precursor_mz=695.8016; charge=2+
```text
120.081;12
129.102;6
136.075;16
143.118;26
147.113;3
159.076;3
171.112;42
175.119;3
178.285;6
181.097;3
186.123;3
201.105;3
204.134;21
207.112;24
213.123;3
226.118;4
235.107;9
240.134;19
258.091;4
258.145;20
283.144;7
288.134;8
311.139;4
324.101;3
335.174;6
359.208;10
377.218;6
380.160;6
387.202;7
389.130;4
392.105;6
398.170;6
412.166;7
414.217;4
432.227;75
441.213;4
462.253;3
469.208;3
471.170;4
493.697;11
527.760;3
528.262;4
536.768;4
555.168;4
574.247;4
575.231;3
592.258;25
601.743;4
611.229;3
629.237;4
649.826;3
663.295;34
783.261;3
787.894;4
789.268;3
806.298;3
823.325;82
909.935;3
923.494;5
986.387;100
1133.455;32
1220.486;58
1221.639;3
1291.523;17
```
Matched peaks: immonium F (120.081) | y(1)-18 (129.102) | immonium Y (136.075) | a(2) (143.118) | y(1) (147.113) | int. AS (159.076) | b(2) (171.112) | y(2)-18 (186.123) | y(2) (204.134) | int. SF-28 (207.112) | int. SF (235.107) | b(3)-18 (240.134) | int. C(+57.02)P (258.091) | b(3) (258.145) | int. FY-28 (283.144) | int. FY (311.139) | int. YC(+57.02) (324.101) | y(3) (335.174) | int. SFY-18 (380.160) | b(4)-18 (387.202) | int. C(+57.02)PM (389.130) | int. C(+57.02)AC(+57.02) (392.105) | int. SFY (398.170) | y(7)^2 (412.166) | y(4)-18 (414.217) | y(4) (432.227) | int. ASFY (469.208) | int. FYC(+57.02) (471.170) | y(8)^2 (493.697) | int. YC(+57.02)AC(+57.02) (555.168) | y(5)-17 (575.231) | y(5) (592.258) | y(10)-18^2 (601.743) | y(6) (663.295) | y(7)-17 (806.298) | y(7) (823.325) | y(8) (986.387) | y(9) (1133.455) | y(10) (1220.486) | y(11) (1291.523)
Proposed sequence: VASFYC(+57.02)AC(+57.02)PMGK (prob. 99%)
Mods: carbamidomethylation on C6 and carbamidomethylation on C8 | Molecular formula: C60H91N15O17S3 | Theoretical neutral mass: 1389.5880 Da | Precursor error: +0.5 ppm | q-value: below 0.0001 | Protein match: Neurogenic locus notch homolog protein 3 (NOTCH3, Q9UM47) | Protein's organism: Homo sapiens | Neutral mass: 1389.589 Da | Residues whose order the peaks leave open: none

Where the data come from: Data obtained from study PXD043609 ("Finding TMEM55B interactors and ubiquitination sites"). Taxonomy: Homo sapiens. The sample: strain: U2OS; material: cells; genotype: overexpression of TMEM55B-GFP; extract: GFP immunoprecipitation, gel bands. Digestion was done with trypsin. The instrument was Orbitrap Fusion Lumos, and the fragmentation method was HCD.